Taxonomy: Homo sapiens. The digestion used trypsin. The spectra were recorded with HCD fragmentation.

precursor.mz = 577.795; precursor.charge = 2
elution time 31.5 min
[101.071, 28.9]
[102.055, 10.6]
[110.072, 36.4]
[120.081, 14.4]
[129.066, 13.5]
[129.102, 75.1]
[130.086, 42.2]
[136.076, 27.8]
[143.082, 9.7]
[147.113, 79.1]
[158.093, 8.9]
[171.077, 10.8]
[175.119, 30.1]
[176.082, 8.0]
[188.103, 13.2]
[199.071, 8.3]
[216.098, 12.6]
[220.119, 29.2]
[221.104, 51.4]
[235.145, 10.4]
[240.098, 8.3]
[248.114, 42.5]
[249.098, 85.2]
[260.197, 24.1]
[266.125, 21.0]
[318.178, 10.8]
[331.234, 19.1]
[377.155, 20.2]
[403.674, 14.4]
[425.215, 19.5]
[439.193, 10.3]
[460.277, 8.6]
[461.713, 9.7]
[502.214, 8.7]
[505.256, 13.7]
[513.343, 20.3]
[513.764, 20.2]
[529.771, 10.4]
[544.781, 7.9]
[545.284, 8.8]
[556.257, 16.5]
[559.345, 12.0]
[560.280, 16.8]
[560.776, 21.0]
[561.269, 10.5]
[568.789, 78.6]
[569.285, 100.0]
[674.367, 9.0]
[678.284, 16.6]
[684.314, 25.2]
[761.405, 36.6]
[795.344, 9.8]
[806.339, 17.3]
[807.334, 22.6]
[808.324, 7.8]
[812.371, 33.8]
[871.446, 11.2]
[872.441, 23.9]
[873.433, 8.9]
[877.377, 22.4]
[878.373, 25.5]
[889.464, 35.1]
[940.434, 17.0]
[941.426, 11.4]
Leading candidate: QHQSDVEALK
Match probability: 0.99
Molecular formula: C48H79N15O18; Calculated mass: 1153.5728 Da; Explained intensity: 63%; Backbone bonds with an ion: 9 of 9; Species: Homo sapiens; Stretches of unproven order: none
Fragment annotation:
101.071  a1+
102.055  imm. E
110.072  imm. H
129.102  y1-H2O+
130.086  y1-NH3+
147.113  y1+
248.114  b2-H2O+
249.098  b2-NH3+
260.197  y2+
266.125  b2+
331.234  y3+
377.155  b3-NH3+
403.674  b7-H2O++
439.193  b8-H2O++
460.277  y4+
505.256  y9-NH3++
513.764  y9++
559.345  y5+
568.789  precursor-H2O++
569.285  precursor-NH3++
674.367  y6+
678.284  b6-NH3+
761.405  y7+
806.339  b7-H2O+
807.334  b7-NH3+
871.446  y8-H2O+
872.441  y8-NH3+
877.377  b8-H2O+
889.464  y8+
Apparently also in the isolation window: NTQQQMSYR (2+, m/z 578.27): y1+ 175.119, b2+ 216.098, y3+ 425.215, y4+ 556.257, y5+ 684.314, y6+ 812.371, y7+ 940.434